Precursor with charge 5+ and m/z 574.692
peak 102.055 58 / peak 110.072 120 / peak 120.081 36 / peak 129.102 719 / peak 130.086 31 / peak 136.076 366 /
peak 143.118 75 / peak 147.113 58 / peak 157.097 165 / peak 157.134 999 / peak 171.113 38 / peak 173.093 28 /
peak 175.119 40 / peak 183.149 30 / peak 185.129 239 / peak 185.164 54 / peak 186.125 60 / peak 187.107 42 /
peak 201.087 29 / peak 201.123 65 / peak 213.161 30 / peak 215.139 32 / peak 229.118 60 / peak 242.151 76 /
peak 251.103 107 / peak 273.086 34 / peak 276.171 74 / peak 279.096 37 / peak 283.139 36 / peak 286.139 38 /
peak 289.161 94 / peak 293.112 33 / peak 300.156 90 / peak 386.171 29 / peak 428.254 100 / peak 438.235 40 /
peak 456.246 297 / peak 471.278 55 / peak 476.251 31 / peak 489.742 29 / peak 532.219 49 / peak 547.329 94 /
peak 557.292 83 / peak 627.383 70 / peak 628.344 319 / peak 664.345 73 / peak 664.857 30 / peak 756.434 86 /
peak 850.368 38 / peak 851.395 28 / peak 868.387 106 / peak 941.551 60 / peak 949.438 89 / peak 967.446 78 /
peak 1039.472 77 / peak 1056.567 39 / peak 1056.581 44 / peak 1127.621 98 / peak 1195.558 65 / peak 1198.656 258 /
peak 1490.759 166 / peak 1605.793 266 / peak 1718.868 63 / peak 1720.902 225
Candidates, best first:
* AIGVEATHEGSVLDYEAADGKKPLENR [secure]
PTMs: none; Elemental formula: C123H197N35O44; Bond coverage: 14 of 26; Protein match: Choline dehydrogenase (gbsB, P71017); Location: 116-142; Species: Bacillus subtilis; Stretches of unproven order: A1-I2, V4-V12, G20-K21, P23-E25
What each peak is:
175.12,y1
289.16,y2
628.34,y5
756.43,y6
941.55,y8
471.28,y8 2+
1056.58,y9
1127.62,y10
1198.66,y11
664.35,y12 2+
1490.76,y13
1605.79,y14
1718.87,y15
185.13,b2
242.15,b3
157.13,a2
129.10,int. GV-CO
143.12,int. IG-CO
157.10,int. GV
171.11,int. IG
173.09,int. AT
185.16,int. VL-CO
186.13,int. GK
187.11,int. SV
201.09,int. EA
201.12,int. VE-CO
213.16,int. VL
229.12,int. VE
251.10,int. DY-CO
279.10,int. DY
286.14,int. GVE
293.11,int. YE
300.16,int. VEA
102.06,immonium E
110.07,immonium H
136.08,immonium Y

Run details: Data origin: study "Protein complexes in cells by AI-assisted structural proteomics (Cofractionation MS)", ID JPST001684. The sample originates from Bacillus subtilis subsp. subtilis str. 168. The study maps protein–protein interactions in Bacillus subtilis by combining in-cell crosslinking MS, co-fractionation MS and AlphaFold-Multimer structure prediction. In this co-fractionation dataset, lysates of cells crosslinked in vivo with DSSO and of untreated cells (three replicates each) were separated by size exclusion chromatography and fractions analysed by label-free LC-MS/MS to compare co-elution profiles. Experimental condition: strain: 168. Cleavage enzyme: trypsin. The data come from Q Exactive.